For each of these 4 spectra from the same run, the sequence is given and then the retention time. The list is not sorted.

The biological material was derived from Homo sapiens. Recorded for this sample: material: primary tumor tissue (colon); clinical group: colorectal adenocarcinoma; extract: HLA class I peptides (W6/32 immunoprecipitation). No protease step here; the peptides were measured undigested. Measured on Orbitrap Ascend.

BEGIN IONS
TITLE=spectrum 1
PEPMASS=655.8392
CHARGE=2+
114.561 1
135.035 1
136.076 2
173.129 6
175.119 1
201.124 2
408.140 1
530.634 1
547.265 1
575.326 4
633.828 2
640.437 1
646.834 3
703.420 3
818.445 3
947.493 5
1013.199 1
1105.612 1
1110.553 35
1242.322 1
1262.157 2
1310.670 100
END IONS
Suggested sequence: TVYEDKSGKQR (0.99)
Labelled peaks: Imm-Y 136.08 | a(2) 173.13 | y(1) 175.12 | b(2) 201.12 | internal-YED 408.14 | y(9)-NH3 2+ 547.27 | y(5) 575.33 | parent-H2O 2+ 646.83 | y(6) 703.42 | y(7) 818.45 | y(8) 947.49 | y(9) 1110.55 | parent 1310.67
Recorded at 10.3 min

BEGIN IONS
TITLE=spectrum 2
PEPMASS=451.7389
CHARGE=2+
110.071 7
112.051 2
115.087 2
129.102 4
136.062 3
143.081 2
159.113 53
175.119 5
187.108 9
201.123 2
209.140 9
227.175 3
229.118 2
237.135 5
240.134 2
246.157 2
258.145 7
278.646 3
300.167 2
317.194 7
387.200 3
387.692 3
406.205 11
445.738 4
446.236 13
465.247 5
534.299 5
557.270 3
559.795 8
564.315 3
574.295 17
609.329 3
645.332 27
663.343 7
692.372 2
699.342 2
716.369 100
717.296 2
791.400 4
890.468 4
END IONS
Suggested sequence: SVAAQEAAR (0.99)
Labelled peaks: internal-AA-CO 115.09 | internal-AA 143.08 | a(2) 159.11 | y(1) 175.12 | b(2) 187.11 | b(3)-H2O 240.13 | y(2) 246.16 | b(3) 258.15 | y(5)-H2O 2+ 278.65 | y(3)-NH3 300.17 | y(3) 317.19 | y(4) 446.24 | y(5)-NH3 557.27 | y(5) 574.30 | y(6) 645.33 | y(7)-NH3 699.34 | y(7) 716.37
Likely co-fragmented peptide: HVVEVQEKSSGR (3+), giving b(2) 237.14 | y(4) 406.21 | b(4) 465.25 | y(5) 534.30 | b(5) 564.32 | y(6) 663.34 | b(6) 692.37 | y(7) 791.40 | y(8) 890.47
Recorded at 13.7 min

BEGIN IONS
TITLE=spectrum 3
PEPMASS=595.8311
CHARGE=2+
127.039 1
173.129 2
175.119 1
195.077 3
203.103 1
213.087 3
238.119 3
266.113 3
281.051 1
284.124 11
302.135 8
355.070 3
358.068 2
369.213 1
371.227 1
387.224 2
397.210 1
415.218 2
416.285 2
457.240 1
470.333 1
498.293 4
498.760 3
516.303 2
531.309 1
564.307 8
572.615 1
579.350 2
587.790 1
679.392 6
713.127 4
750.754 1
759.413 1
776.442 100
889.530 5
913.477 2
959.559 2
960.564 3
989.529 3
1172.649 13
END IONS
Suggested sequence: ETALPGAFKTR (0.99)
Labelled peaks: y(1) 175.12 | a(2) 203.10 | b(2)-H2O 213.09 | b(3)-H2O 284.12 | b(3) 302.14 | a(4) 387.22 | b(4)-H2O 397.21 | b(4) 415.22 | y(10) 2+ 531.31 | y(6) 679.39 | y(7)-NH3 759.41 | y(7) 776.44 | y(8) 889.53 | y(9) 960.56
Recorded at 49.3 min

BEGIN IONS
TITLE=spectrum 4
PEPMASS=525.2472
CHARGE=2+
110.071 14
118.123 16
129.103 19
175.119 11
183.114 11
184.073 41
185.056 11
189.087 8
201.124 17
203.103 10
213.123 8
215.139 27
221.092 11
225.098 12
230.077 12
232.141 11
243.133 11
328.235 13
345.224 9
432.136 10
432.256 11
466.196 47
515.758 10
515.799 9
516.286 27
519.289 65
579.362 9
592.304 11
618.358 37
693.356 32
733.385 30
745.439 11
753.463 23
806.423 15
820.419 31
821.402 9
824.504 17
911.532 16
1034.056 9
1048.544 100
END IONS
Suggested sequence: DNSDVSSIGR (0.99)
Labelled peaks: y(1) 175.12 | b(2) 230.08 | y(2) 232.14 | y(3) 345.22 | b(4) 432.14 | y(4) 432.26 | y(5) 519.29 | y(6) 618.36 | y(7) 733.39 | y(8) 820.42
Recorded at 28.2 min